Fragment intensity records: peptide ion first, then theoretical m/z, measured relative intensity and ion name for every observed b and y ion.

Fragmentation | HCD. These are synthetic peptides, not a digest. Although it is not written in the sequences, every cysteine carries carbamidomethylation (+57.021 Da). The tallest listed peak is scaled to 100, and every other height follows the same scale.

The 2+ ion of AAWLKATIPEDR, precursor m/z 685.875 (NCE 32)
143.081: 3 <b2>
175.119: 21 <y1>
290.146: 19 <y2>
329.161: 81 <b3>
428.258: 2 <b8++>
442.245: 15 <b4>
465.256: 17 <y8++>
516.241: 40 <y4>
521.798: 8 <y9++>
570.340: 3 <b5>
614.838: 13 <y10++>
629.325: 15 <y5>
641.377: 12 <b6>
650.356: 5 <y11++>
730.373: 43 <y6>
742.425: 4 <b7>
801.410: 100 <y7>
855.509: 3 <b8>
929.505: 70 <y8>
1042.589: 20 <y9>
1228.668: 2 <y10>

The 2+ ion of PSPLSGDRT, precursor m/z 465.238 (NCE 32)
120.066: 2 <y1>
185.092: 31 <b2>
276.167: 12 <y2>
373.196: 58 <y7++>
416.712: 7 <y8++>
448.215: 12 <y4>
535.247: 96 <y5>
648.331: 51 <y6>
745.384: 100 <y7>
832.416: 33 <y8>

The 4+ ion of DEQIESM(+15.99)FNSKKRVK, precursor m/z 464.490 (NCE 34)
147.113: 51 <y1>
245.077: 88 <b2>
246.181: 7 <y2>
265.692: 2 <y4++>
329.740: 3 <y5++>
336.210: 4 <y8+++>
373.135: 88 <b3>
373.256: 17 <y6++>
385.222: 7 <y9+++>
402.282: 15 <y3>
414.233: 15 <y10+++>
430.277: 22 <y7++>
457.247: 3 <y11+++>
486.219: 20 <b4>
494.941: 5 <y12+++>
503.811: 100 <y8++>
530.377: 17 <y4>
577.329: 33 <y9++>
620.845: 86 <y10++>
658.472: 6 <y5>
685.366: 43 <y11++>
741.909: 5 <y12++>
745.504: 10 <y6>
859.547: 7 <y7>
1006.616: 5 <y8>

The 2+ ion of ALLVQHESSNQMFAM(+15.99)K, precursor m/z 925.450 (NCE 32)
147.113: 17 <y1>
185.128: 61 <b2>
294.148: 38 <y2>
298.213: 100 <b3>
365.185: 33 <y3>
397.281: 21 <b4>
512.254: 23 <y4>
525.340: 7 <b5>
530.234: 6 <y9++>
604.307: 35 <b11++>
643.294: 9 <y5>
662.398: 18 <b6>
663.284: 19 <y11++>
669.827: 9 <b12++>
727.314: 6 <y12++>
776.848: 10 <y13++>
791.441: 24 <b7>
833.390: 8 <y14++>
878.473: 6 <b8>
965.505: 4 <b9>
972.428: 5 <y8>
1059.460: 17 <y9>
1079.548: 9 <b10>
1188.502: 21 <y10>
1207.607: 24 <b11>
1325.561: 22 <y11>
1338.647: 17 <b12>
1453.620: 8 <y12>
1485.715: 9 <b13>
1556.753: 9 <b14>

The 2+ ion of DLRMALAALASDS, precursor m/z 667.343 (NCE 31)
106.050: 3 <y1>
221.077: 19 <y2>
229.118: 3 <b2>
308.109: 10 <y3>
379.146: 10 <y4>
385.219: 3 <b3>
386.213: 10 <b7++>
421.731: 37 <b8++>
478.273: 15 <b9++>
492.230: 5 <y5>
513.792: 3 <b10++>
557.308: 3 <b11++>
587.297: 4 <b5>
634.304: 1 <y7>
700.381: 12 <b6>
771.418: 28 <b7>
842.455: 100 <b8>
955.539: 49 <b9>
1026.576: 35 <b10>
1113.609: 9 <b11>

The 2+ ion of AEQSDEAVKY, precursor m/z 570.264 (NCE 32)
182.081: 45 <y1>
201.087: 70 <b2>
310.176: 100 <y2>
329.146: 14 <b3>
409.245: 19 <y3>
416.178: 4 <b4>
470.225: 6 <y8++>
480.282: 20 <y4>
531.205: 22 <b5>
609.324: 18 <y5>
660.247: 4 <b6>
724.351: 19 <y6>
731.284: 6 <b7>
811.383: 56 <y7>
830.353: 3 <b8>
939.442: 44 <y8>
1068.484: 3 <y9>

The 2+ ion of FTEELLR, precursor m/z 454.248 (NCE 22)
175.119: 6 <y1>
249.123: 41 <b2>
288.203: 6 <y2>
330.190: 1 <y5++>
378.166: 2 <b3>
380.714: 8 <y6++>
401.287: 8 <y3>
507.209: 3 <b4>
530.330: 22 <y4>
620.293: 1 <b5>
659.372: 100 <y5>
760.420: 39 <y6>

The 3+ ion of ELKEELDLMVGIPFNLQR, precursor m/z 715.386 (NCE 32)
175.119: 6 <y1>
303.178: 2 <y2>
387.716: 23 <y6++>
416.262: 2 <y3>
444.259: 2 <y7++>
485.758: 4 <b8++>
500.271: 2 <b4>
530.305: 7 <y4>
551.278: 2 <b9++>
629.314: 3 <b5>
677.373: 8 <y5>
742.398: 2 <b6>
774.426: 100 <y6>
857.425: 10 <b7>
887.510: 4 <y7>
944.531: 29 <y8>
970.509: 15 <b8>
1043.600: 9 <y9>
1101.550: 9 <b9>
1174.640: 2 <y10>
1257.640: 7 <b11>